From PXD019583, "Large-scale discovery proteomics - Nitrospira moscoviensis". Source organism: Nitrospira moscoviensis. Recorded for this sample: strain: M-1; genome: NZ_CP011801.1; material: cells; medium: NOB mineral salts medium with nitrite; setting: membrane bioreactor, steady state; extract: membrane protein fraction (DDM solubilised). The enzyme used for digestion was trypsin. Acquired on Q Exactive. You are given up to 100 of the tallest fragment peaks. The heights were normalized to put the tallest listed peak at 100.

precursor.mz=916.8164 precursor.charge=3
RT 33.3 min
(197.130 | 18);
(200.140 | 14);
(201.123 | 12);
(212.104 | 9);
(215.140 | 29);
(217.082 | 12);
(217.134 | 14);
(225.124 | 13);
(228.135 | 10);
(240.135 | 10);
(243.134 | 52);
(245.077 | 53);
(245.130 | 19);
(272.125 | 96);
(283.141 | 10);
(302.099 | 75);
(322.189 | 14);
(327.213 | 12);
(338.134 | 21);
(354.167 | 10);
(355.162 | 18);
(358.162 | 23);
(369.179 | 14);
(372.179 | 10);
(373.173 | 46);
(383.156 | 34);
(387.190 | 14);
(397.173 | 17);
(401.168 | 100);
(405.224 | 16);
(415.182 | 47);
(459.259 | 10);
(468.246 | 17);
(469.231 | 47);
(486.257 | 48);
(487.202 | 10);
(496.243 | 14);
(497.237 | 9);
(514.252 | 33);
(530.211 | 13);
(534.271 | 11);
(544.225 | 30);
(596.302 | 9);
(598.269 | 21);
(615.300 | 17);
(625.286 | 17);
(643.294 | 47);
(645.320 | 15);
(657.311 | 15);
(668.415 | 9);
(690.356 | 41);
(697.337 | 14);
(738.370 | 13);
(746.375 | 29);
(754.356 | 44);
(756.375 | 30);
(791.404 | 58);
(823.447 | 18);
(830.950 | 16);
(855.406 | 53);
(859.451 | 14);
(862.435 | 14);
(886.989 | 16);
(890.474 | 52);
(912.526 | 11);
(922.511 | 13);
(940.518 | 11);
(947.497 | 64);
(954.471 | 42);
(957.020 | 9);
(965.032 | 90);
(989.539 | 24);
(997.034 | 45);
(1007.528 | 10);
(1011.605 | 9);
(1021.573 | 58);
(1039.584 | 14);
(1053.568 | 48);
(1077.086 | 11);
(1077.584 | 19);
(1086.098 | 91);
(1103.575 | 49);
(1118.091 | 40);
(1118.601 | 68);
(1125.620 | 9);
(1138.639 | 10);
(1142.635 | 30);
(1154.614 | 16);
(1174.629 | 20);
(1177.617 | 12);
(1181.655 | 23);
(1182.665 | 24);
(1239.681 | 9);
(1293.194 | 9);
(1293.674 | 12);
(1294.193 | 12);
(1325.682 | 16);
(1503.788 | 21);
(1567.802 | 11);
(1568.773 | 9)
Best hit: VGDEIEIVGLRPTQSTVVTGVEM[+15.9949]FR (0.99)
PTMs: oxidation on M23
Theoretical neutral mass: 2747.4164 Da
Matched intensity: 69%
Backbone bonds with an ion: 15 of 24
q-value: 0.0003
Source protein: Elongation factor Tu (tufB, A0A0K2G9S8)
Organism: Nitrospira moscoviensis
Precursor neutral mass: 2747.427 Da
Order not shown by the fragments: V1-D3, G9-L10, P12-V17, F24-R25
Matched peaks: 401.168 [b4+], 272.125 [b3+], 1086.098 [y20-CH4SO++], 965.032 [y18-CH4SO++], 302.099 [int. GDE], 1118.601 [y20++ isotope], 947.497 [y17++], 1021.573 [y19-CH4SO++], 791.404 [y7-CH4SO+], 855.406 [y7+], 890.474 [y8-CH4SO+], 486.257 [a5+], 1053.568 [y19++], 415.182 [int. GDEI], 469.231 [y3+], 643.294 [b6+], 373.173 [a4+], 997.034 [y18++], 754.356 [y6+], 954.471 [y8+], 690.356 [y6-CH4SO+], 1118.091 [y20++], 383.156 [b4-H2O+], 514.252 [b5+], 756.375 [b7+], 1142.635 [y21-CH4SO++], 989.539 [b19-NH3++], 1182.665 [b11+ isotope], 1181.655 [b11+], 358.162 [int. DEI], 1503.788 [y14-CH4SO+], 598.269 [y4+], 1174.629 [y21++], 615.300 [a6+], 625.286 [b6-H2O+], 405.224 [y3-CH4SO+], 697.337 [y5+], 496.243 [b5-H2O+], 862.435 [y15++], 322.189 [y2+], 387.190 [int. TGVE], 738.370 [b7-H2O+], 1177.617 [y11-CH4SO+], 327.213 [int. GLR], 1567.802 [y14+], 534.271 [y4-CH4SO+], 372.179 [int. EIE], 1007.528 [b10-H2O+], 354.167 [int. EIE-H2O], 487.202 [int. DEIE]